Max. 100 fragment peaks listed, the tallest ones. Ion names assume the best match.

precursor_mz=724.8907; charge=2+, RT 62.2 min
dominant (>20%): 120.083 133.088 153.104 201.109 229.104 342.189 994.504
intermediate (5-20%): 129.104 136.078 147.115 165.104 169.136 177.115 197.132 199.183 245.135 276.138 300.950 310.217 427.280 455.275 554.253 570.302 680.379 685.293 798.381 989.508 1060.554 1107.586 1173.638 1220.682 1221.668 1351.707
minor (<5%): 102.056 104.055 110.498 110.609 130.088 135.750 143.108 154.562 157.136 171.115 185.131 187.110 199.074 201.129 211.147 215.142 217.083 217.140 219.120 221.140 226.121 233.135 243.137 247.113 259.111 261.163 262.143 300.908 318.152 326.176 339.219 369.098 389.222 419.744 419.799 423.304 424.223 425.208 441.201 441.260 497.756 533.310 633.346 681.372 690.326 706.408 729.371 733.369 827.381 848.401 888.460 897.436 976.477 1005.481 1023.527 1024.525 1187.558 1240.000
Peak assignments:
342.189 → b3
994.504 → y8
229.104 → b2
201.109 → a2
427.280 → a4
1220.682 → y10
1107.586 → y9
455.275 → b4
685.293 → y5
197.132 → int. PV
798.381 → y6
570.302 → int. PVIME
129.104 → y1-H2O
310.217 → int. LPV
147.115 → y1
169.136 → int. PV-CO
245.135 → int. ML
554.253 → y4
1351.707 → y11
136.078 → immonium Y
217.140 → int. ML-CO
104.055 → immonium M
733.369 → int. PVIMEY
211.147 → int. LP
130.088 → y1-NH3
102.056 → immonium E
497.756 → y8++
441.260 → int. PVIM
262.143 → y2
425.208 → y3
423.304 → int. LLPV
Rank 1: PMLLPVIMEYDK
Assignment confidence: 99%
Could also be: none
Formula: C67H109N13O18S2
Mass error: +14.7 ppm
Explained intensity: 63%
Organism: Brochothrix thermosphacta
Neutral mass: 1447.767 Da
Residues whose order the peaks leave open: P5-V6

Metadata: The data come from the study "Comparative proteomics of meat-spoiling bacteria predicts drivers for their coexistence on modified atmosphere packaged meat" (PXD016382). The digest was prepared with trypsin. How were the spectra acquired? On Q Exactive HF-X, using HCD.